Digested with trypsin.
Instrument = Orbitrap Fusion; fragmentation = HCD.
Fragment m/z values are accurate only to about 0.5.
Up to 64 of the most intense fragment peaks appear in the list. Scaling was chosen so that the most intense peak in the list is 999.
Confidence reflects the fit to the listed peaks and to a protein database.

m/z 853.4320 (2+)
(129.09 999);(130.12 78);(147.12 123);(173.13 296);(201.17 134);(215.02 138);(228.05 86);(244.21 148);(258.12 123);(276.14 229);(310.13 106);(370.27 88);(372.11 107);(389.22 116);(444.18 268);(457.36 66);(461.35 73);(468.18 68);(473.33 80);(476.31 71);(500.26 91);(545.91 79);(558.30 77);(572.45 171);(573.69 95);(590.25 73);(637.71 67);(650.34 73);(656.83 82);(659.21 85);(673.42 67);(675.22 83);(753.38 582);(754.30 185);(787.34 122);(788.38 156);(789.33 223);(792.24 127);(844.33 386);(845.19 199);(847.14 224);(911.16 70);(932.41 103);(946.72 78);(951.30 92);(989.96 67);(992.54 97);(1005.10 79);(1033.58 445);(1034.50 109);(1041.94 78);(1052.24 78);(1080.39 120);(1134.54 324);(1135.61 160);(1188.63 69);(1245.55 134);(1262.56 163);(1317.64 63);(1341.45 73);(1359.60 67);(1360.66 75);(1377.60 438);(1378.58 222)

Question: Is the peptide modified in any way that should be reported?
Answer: No, nothing to report.

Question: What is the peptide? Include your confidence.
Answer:
#1 SLKDQTTDLNNSLEK	confident, 99%

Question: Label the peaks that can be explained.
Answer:
mz,ion
129.09,y1-H2O
147.12,y1
173.13,a2
201.17,b2
258.12,y2-H2O
276.14,y2
372.11,y3-NH3
389.22,y3
444.18,b4
476.31,y4
572.45,b5
590.25,y5
673.42,b6
753.38,y13²⁺
844.33,precursor-H2O²⁺
932.41,y8
1033.58,y9
1034.50,y9 isotope
1134.54,y10
1135.61,y10 isotope
1245.55,y11-NH3
1262.56,y11
1317.64,b12
1359.60,y12-H2O
1360.66,y12-NH3
1377.60,y12
1378.58,y12 isotope

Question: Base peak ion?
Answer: m/z 129.09 is due to y1-H2O, that is, the last residue (K), charge 1+ after loss of water.